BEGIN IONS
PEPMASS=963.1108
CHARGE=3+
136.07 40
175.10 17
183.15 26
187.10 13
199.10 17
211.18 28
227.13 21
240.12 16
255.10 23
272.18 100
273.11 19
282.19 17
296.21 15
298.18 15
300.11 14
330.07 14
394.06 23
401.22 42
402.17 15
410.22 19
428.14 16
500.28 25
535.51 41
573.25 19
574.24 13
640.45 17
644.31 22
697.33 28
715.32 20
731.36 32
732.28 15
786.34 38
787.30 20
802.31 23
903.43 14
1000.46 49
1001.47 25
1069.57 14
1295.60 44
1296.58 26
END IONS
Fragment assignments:
175.10,y1+
199.10,b3++
255.10,y2-NH3+
272.18,y2+
282.19,b2-H2O+
300.11,b2+
401.22,y3+
402.17,y3+ isotope
535.51,y11-H3PO4++
573.25,y5+
644.31,y6+
697.33,y13++
731.36,y7+
732.28,y7+ isotope
802.31,y8+
903.43,y9+
1000.46,y10+
1069.57,y11-H3PO4+
1295.60,b12+
Likeliest peptide: WIPLSSDSQAPLAQPES(+79.97)PTASAGDEPR
Est. probability: 98%
Next best: none found
Mods: phosphorylation on S17
Elemental formula: C121H188N33O47P
Error: +1.1 ppm
Protein match: OTU domain-containing protein 7B (Otud7b, B2RUR8)
Protein's organism: Mus musculus
Neutral mass: 2886.311 Da
Residues the ladder does not order: W1-I2, L4-L12, A13-Q14, P15-S17, G23-D24

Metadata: Sample species: Mus musculus. Spectra were acquired on Orbitrap Fusion Lumos. The fragment scans are low resolution (about ±0.5 m/z).